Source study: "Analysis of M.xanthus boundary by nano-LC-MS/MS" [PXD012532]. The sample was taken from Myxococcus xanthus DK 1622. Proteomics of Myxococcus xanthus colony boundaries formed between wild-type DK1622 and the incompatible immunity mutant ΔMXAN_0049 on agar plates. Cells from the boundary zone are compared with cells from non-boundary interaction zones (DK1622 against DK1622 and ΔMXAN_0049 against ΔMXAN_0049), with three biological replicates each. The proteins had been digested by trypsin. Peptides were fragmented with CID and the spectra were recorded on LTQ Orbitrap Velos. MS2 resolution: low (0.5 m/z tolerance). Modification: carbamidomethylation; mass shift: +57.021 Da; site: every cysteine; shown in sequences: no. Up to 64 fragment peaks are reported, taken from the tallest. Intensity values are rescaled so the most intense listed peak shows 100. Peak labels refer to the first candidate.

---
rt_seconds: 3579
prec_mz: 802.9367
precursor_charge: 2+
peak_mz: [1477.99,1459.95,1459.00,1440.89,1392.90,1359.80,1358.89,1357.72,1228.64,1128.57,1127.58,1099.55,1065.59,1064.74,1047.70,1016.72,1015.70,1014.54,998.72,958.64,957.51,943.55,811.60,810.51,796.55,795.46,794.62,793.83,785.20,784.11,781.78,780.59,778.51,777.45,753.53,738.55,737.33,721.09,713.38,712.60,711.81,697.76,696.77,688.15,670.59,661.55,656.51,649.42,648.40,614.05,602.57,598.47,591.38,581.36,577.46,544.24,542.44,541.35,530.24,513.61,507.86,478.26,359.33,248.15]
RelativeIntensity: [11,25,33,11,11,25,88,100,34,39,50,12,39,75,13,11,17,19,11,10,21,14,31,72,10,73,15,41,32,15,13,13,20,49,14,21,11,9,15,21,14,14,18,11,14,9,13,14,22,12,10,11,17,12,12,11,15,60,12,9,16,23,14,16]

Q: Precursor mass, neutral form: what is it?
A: M = (m/z − 1.00728) × 2 = 1603.859 Da.

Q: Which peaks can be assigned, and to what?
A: 248.15: y_2; 478.26: y_4; 591.38: y_5; 648.40: y_6; 795.46: y_7; 1064.74: y_10; 661.55: y_12++; 696.77: y_13++; 753.53: y_14++; 541.35: b_5; 810.51: b_8; 957.51: b_9; 1014.54: b_10; 507.86: b_10++; 1127.58: b_11; 1228.64: b_12; 1357.72: b_13; 793.83: p-H2O++; 542.44: b_5 isotope; 796.55: y_7 isotope; 811.60: b_8 isotope; 958.64: b_9 isotope; 1065.59: y_10 isotope; 1128.57: b_11 isotope; 1358.89: b_13 isotope

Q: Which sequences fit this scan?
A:
1. VLATRPGDFGLTETK, probability 0.99